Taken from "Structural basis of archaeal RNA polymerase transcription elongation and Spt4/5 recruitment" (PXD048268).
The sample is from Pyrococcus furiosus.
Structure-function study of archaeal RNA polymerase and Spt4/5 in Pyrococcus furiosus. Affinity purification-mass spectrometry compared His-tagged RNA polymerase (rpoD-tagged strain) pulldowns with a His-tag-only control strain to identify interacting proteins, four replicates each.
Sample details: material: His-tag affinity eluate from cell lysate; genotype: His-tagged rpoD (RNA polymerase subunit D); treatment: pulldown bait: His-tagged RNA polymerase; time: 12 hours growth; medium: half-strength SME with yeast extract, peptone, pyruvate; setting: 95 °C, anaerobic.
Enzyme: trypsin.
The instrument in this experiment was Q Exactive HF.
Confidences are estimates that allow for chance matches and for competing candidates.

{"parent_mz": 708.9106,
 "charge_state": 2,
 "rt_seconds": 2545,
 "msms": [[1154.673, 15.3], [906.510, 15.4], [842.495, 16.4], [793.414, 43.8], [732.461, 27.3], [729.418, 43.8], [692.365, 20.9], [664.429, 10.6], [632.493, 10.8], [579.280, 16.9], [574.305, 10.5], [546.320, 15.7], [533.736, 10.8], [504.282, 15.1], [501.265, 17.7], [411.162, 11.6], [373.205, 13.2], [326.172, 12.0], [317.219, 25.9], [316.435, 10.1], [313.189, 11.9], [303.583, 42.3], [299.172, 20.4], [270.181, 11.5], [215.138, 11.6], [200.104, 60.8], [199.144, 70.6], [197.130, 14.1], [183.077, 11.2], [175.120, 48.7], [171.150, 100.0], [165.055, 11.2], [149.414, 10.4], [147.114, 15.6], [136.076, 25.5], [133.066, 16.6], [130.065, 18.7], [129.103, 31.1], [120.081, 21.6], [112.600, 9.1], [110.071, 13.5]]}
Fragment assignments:
147.114  y1 +K
317.219  y3 +GL
579.280  y5 +M(+15.99)D
692.365  y6 +L
793.414  y7 +T
906.510  y8 +L
199.144  b2 +VV
270.181  b3 +A
129.103  y1-H2O
729.418  y7-CH4SO
842.495  y8-CH4SO
1154.673  y11-CH4SO
171.150  a2
299.172  internal VAQ
313.189  internal AQL
What it could be: {"VVAQLLTLM(+15.99)DGLK": 0.99}
Elemental formula: C63H113N15O19S | Calculated mass: 1415.8058 Da | Precursor mass error: +0.6 ppm | Matched intensity: 49% | Neutral mass: 1415.807 Da | Residues the ladder does not order: Q4-L5, M9-D10, G11-L12